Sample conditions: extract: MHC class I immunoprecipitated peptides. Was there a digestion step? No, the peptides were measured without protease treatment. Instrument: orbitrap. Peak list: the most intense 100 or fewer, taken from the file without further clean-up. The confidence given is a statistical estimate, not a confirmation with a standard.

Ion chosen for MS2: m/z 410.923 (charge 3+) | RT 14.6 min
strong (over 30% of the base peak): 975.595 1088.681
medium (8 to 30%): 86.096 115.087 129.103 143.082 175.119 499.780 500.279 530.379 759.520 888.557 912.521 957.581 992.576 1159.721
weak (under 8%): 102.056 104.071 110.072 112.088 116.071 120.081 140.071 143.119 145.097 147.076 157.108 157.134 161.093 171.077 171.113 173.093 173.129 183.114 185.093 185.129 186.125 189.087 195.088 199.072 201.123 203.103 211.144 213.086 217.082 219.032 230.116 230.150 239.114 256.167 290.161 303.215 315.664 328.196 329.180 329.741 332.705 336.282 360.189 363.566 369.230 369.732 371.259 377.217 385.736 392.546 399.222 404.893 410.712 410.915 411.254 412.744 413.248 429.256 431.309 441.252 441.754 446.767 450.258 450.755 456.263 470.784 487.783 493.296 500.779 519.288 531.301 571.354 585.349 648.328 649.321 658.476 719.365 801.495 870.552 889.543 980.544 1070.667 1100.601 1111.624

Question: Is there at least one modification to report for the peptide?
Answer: No.

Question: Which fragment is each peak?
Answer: y1 = 175.119, y2 = 303.215, y3 = 431.309, y4 = 530.379, y5 = 658.476, y5^2+ = 329.741, y6 = 759.520, y7 = 888.557, y8 = 975.595, y9 = 1088.681, y9^3+ = 363.566, y10 = 1159.721, b2 = 143.082, b3 = 256.167, y1-18 = 157.108, y6-18^2+ = 371.259, y7-18 = 870.552, y8-18 = 957.581, y9-18 = 1070.667, y10-18^2+ = 571.354, b9-17^2+ = 456.263, a2 = 115.087, internal AI-28 = 157.134, internal IS-28 = 173.129, internal IS-18 = 183.114, internal AI = 185.129, internal SE-28 = 189.087, internal SE-18 = 199.072, internal IS = 201.123, internal SE = 217.082, internal TK = 230.150, L/I immonium = 86.096, E immonium = 102.056, R-17 immonium = 112.088

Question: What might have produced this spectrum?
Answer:
  AAISETKVKKR (0.99)